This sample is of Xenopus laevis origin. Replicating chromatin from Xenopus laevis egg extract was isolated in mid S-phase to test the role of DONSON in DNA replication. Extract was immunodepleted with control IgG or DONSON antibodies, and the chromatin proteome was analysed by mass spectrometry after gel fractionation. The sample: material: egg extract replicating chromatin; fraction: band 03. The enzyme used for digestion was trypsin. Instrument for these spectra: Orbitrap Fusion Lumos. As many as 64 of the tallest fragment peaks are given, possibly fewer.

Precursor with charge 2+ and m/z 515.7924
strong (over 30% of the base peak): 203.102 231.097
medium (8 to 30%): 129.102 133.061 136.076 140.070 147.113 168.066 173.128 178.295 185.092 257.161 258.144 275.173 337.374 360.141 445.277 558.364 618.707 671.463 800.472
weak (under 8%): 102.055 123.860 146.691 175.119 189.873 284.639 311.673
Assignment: TEELLAVQK (0.99)
Chemical formula: C45H79N11O16
Explained intensity: 63%
Backbone bonds with an ion: 6 of 8
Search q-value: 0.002
Measured neutral mass: 1029.570 Da
Marked peaks:
147.11: y1
275.17: y2
445.28: y4
558.36: y5
231.10: b2
360.14: b3
129.10: y1-H2O
257.16: y2-H2O
258.14: y2-NH3
203.10: a2
102.06: Imm-E